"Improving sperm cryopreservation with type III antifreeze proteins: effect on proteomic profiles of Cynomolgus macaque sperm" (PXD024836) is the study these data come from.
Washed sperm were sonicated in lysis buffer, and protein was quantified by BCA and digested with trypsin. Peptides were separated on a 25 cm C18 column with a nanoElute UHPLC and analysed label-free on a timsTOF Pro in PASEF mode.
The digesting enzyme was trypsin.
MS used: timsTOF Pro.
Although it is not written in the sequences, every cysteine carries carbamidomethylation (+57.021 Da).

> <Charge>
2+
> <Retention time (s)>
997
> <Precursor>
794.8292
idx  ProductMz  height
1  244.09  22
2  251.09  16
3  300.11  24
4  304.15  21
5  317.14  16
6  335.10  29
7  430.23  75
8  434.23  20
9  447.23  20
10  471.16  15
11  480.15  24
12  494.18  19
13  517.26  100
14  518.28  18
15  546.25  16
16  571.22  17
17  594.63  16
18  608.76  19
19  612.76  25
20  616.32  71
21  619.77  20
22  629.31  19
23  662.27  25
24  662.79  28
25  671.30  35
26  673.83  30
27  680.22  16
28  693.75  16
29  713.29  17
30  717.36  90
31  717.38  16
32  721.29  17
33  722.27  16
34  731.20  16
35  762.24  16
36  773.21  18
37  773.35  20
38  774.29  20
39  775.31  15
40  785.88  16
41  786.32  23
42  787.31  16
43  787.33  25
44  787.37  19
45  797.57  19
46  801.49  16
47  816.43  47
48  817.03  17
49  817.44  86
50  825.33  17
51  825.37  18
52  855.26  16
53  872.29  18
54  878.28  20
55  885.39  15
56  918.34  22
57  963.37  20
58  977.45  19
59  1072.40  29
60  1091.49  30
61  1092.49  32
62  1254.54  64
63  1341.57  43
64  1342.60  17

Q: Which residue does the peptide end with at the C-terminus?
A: K = lysine.

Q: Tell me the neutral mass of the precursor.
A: First m/z − 1.00728, then × 2: 1587.644 Da.

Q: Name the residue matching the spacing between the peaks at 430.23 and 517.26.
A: Gap: 87.03 | Match: serine (S) | Residue mass: 87.03

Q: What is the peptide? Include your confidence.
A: SCSYN[+0.9840]CVTVSPDAK
Reliability: 99%

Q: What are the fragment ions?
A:
y4 430.23
y5 517.26
y6 616.32
y7 717.38
y8 816.43
y10 1091.49
y10 2+ 546.25
y11 1254.54
y12 1341.57
y12 2+ 671.30
b3 335.10
b6 773.21
b7 872.29
b9 1072.40
y12-NH3 2+ 662.79
b4-H2O 480.15
b7-NH3 855.26
precursor-NH3 2+ 786.32
SPD internal 300.11
y10 M+1 1092.49

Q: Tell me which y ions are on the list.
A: y4, y5, y6, y7, y8, y10, y11 and y12.

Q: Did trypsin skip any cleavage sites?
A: No, none.

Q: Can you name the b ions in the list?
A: b3, b6, b7 and b9.